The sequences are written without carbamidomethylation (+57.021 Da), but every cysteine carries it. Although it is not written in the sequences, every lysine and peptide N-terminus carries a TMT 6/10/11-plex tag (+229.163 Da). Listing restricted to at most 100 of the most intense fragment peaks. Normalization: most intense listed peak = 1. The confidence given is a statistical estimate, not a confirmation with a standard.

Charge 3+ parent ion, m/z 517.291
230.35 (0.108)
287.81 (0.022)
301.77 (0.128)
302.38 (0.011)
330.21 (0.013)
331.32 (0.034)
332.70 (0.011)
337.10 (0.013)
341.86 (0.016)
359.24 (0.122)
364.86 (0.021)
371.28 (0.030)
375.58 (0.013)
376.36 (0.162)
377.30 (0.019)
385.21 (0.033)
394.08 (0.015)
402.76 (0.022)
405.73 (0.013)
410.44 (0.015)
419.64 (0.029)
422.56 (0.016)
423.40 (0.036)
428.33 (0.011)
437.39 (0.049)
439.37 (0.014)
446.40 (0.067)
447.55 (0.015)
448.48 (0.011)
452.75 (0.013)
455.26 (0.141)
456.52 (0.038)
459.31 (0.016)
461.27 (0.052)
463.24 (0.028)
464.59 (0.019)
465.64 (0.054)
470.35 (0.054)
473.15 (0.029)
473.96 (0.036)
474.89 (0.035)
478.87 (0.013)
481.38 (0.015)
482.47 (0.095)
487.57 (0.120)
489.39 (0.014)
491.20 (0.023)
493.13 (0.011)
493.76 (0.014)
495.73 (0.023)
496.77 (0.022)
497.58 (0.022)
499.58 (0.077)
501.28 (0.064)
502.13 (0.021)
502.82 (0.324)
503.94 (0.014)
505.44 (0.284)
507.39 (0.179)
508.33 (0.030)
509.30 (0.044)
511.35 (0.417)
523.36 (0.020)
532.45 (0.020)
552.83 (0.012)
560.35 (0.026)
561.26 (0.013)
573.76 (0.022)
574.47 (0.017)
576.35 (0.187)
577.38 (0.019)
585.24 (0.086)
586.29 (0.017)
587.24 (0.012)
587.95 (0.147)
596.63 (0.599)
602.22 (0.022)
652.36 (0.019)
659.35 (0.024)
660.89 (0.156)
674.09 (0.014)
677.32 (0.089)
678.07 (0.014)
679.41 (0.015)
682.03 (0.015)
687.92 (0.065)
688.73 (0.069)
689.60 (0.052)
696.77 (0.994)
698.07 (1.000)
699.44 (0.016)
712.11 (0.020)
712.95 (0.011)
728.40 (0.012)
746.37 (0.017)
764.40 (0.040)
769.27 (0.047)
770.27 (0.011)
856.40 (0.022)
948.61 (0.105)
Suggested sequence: ESRPSSTAEK - 99%
PTMs: only the fixed ones
Formula: C59[13C]8H114N16[15N]2O23
Monoisotopic mass: 1548.8513 Da
Bond coverage: 7 of 9
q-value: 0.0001
Protein: Rho guanine nucleotide exchange factor 11 (Arhgef11, Q68FM7)
Residues: 529-538
Observed mass: 1548.851 Da
Order not fixed by the main ion series: P4-S6
Assignments:
301.77: b3²⁺
331.32: a1
359.24: b1
376.36: y1
377.30: y1 13C
437.39: b6²⁺
446.40: b2
447.55: b2 13C
505.44: y2
511.35: parent-H2O³⁺
523.36: b8²⁺
576.35: y3
577.38: y3 13C
587.95: b9²⁺
596.63: y9²⁺
948.61: y7

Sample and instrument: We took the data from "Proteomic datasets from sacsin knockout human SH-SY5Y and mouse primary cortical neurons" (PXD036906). The specimen is from Mus musculus. Enzyme: trypsin. Fragmentation = CID. MS2 resolution: low (0.5 m/z tolerance).